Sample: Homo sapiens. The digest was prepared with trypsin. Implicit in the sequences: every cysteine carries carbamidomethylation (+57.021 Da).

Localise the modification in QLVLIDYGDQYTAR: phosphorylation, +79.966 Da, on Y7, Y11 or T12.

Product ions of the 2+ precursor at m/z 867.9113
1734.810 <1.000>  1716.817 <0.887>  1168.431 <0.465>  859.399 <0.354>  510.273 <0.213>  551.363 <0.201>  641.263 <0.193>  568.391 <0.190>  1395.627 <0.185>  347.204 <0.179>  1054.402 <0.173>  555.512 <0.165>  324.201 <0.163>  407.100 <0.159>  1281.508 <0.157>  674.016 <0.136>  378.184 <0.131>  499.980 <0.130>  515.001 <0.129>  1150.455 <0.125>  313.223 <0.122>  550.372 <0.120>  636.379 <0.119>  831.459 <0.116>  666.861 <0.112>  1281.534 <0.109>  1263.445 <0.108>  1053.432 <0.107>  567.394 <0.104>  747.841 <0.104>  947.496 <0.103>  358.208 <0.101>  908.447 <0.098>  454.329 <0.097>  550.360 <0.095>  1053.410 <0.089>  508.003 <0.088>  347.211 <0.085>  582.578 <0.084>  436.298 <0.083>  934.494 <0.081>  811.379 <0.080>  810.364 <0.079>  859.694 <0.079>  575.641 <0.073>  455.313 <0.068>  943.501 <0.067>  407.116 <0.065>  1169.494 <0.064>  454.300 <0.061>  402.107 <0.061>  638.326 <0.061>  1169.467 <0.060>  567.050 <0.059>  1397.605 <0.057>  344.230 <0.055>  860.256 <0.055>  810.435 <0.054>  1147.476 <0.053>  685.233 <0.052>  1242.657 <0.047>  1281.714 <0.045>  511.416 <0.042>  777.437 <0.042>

Modification site Y7, peptide QLVLIDY[+79.9663]GDQYTAR. On the basis of y4 at 510.273, y5 at 638.326 and y7 at 810.364, the site that fits is Y7, not Y11. y3 at 347.204, y4 at 510.273 and y7 at 810.364 will fit Y7 but will not fit T12.

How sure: confident, 99%
Identified fragments: 313.223 a3 | 347.204 y3 | 436.298 b4-H2O | 454.300 b4 | 510.273 y4 | 550.360 b5-NH3 | 567.394 b5 | 638.326 y5 | 641.263 y10²⁺ | 810.364 y7 | 859.399 prec-NH3²⁺ | 1053.410 y8 | 1168.431 y9 | 1281.508 y10 | 1734.810 prec